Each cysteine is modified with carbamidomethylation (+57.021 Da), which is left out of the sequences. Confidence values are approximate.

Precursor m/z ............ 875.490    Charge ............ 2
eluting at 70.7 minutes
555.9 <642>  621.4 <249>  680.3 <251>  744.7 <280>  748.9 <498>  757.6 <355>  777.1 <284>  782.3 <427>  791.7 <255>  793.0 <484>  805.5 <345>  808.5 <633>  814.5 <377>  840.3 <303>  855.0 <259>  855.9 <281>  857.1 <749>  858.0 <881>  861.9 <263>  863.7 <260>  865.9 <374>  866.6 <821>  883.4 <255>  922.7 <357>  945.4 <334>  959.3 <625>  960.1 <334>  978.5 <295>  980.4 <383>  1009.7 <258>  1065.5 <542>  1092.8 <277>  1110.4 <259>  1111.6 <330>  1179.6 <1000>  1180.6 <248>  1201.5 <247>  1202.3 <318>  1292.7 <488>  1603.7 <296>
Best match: SGSLLINSGIQGYSLLK
Est. probability: 90%
Lower-ranked matches: none
Modified residues: none
Theoretical neutral mass: 1748.9672 Da
Matched intensity: 27%
Cleavages seen: 6 of 16
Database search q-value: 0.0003
Residues whose order the peaks leave open: S1-L5, G9-I10, G12-K17
Labelled peaks: {"680.3": "y6", "808.5": "y7", "978.5": "y9", "1065.5": "y10", "1179.6": "y11", "1292.7": "y12", "866.6": "precursor-H2O^2", "1180.6": "y11+i"}

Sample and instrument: The proteins were cleaved with trypsin. Frag. method: CID. MS2 resolution: low (0.5 m/z tolerance).